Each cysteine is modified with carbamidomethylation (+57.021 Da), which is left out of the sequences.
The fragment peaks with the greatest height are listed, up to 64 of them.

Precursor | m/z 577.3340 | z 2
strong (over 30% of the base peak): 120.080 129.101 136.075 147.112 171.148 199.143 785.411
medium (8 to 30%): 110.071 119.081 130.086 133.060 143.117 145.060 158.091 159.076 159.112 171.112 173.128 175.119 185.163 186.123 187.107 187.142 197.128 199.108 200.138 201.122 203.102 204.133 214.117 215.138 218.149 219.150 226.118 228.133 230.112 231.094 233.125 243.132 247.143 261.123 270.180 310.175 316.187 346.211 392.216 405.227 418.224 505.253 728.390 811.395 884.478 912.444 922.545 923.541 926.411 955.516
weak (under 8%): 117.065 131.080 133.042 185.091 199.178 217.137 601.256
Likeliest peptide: VVAVGPGGVVDGK
Probability: 0.99
Mods: none; Calculated mass: 1152.6503 Da; Intensity explained: 39%; Cleavages seen: 7 of 12; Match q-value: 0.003; Observed mass: 1152.653 Da; Peptide ends: one end was not made by the enzyme; Stretches of unproven order: P6-V9, V10-D11
Fragment assignments: y1 at 147.112; y2 at 204.133; y4 at 418.224; y8 at 728.390; y9 at 785.411; y10 at 884.478; y11 at 955.516; b2 at 199.143; b3 at 270.180; y1-H2O at 129.101; y1-NH3 at 130.086; y2-H2O at 186.123; y2-NH3 at 187.107; a2 at 171.148; internal-GGV at 214.117; internal-AVG at 228.133

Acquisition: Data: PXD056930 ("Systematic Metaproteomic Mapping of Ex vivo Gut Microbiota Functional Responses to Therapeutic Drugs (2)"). Conditions of this sample: organism: human gut metagenome; material: feces (ex vivo cultured gut microbiota). The digesting enzyme was trypsin. Spectra from Orbitrap Exploris 480, fragmentation method HCD.